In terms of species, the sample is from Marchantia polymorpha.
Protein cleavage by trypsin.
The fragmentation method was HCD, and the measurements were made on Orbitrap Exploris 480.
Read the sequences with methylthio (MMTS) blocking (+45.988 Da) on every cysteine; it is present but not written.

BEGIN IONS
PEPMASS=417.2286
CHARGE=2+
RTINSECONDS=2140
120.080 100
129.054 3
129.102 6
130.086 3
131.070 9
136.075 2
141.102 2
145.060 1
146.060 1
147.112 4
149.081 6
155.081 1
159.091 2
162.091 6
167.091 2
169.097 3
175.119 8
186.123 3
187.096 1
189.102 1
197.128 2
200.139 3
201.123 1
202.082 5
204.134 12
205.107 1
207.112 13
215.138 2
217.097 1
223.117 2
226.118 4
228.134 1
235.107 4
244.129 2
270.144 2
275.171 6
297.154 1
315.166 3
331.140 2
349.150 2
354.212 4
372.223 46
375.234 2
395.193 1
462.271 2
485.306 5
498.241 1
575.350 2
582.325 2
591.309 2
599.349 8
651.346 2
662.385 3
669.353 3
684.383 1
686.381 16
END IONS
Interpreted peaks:
  120.08 imm F
  129.10 y1-H2O
  130.09 y1-NH3
  141.10 int(PA-CO)
  147.11 y1
  169.10 int(PA)
  186.12 y2-H2O
  200.14 int(NL-CO)
  202.08 int(SN)
  204.13 y2
  207.11 a2
  217.10 b2-H2O
  226.12 int(PAG)
  228.13 int(NL)
  235.11 b2
  275.17 y3
  297.15 int(SNL-H2O)
  315.17 int(SNL)
  331.14 b3-H2O
  349.15 b3
  354.21 y4-H2O
  372.22 y4
  485.31 y5
  582.33 y6-NH3
  599.35 y6
  669.35 y7-NH3
  686.38 y7
Suggested sequence: FSNLPAGK - 99%
PTMs: none; Calculated monoisotopic mass: 832.4443 Da; Precursor error: -2.0 ppm; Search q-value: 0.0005; Measured neutral mass: 832.443 Da; Residues the ladder does not order: none